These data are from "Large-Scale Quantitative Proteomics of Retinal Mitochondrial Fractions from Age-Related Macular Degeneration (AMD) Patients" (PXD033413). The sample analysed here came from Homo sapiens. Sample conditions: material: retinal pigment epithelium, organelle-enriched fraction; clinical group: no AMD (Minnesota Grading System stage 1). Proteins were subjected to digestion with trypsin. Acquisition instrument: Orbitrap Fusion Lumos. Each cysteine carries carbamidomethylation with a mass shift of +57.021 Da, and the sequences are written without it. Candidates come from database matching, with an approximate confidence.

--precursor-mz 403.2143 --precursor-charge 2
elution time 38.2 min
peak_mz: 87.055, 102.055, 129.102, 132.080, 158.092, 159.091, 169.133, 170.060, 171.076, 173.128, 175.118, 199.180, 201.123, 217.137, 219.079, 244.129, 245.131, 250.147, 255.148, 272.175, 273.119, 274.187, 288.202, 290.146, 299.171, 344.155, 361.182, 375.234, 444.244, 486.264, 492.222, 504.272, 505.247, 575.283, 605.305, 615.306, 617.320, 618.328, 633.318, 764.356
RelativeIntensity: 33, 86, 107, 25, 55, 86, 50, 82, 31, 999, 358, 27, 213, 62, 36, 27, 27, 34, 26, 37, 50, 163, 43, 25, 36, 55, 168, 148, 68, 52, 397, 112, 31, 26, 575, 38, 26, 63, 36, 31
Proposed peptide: SLLMADR - 99%
Chemical formula: C33H60N10O11S
Theoretical neutral mass: 804.4164 Da
Error: -2.9 ppm
Bonds covered: 5 of 6
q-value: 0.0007
Taxon: Homo sapiens
Measured neutral mass: 804.414 Da
Peak annotations: a2 at 173.128 | y5 at 605.305 | y4 at 492.222 | y1 at 175.118 | b2 at 201.123 | y3 at 361.182 | internal-LM-CO at 217.137 | y1-NH3 at 158.092 | y3-NH3 at 344.155 | y2-NH3 at 273.119 | internal-LM at 245.131 | y2 at 290.146
Apparently also in the isolation window: SLKDMEESIR, 3+, precursor 403.20. Ions: y2 at 288.202 | y3 at 375.234 | b4 at 444.244 | b5 at 575.283 | y5 at 633.318 | y6 at 764.356